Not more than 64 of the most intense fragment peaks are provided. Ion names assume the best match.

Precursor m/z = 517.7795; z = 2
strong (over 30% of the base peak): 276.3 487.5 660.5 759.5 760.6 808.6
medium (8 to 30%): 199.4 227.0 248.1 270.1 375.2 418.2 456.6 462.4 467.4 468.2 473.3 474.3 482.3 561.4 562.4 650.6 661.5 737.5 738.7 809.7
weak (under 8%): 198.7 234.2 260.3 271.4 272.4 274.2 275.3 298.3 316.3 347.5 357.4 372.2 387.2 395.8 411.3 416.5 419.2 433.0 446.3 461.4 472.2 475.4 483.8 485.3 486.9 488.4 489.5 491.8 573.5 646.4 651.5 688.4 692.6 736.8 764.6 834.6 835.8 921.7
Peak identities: y2 = 276.3, y3-NH3 = 372.2, b3 = 375.2, y4 = 446.3, a5 = 561.4, b6 = 646.4, y6 = 660.5, y6+i = 661.5, b7 = 759.5, b7+i = 760.6
Putative peptide: LNM[+15.9949]LTGISK[+42.0106] (98%)
Modifications: oxidation on M3 and acetylation on K9
Mass error: -3.2 ppm
Share of listed intensity explained: 34%
Cleavages seen: 4 of 8
Residues the ladder does not order: L1-M3, L4-T5, S8-K9

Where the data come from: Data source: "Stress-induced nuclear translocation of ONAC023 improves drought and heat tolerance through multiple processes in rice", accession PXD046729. The sample was taken from Oryza sativa. Experimental condition: strain: Zhonghua 11 (japonica); material: seedlings; extract: anti-FLAG immunoprecipitation, in-gel trypsin digest. What were the spectra measured on? LTQ Orbitrap Velos. Fragment masses are of low resolution, good to about 0.5 m/z.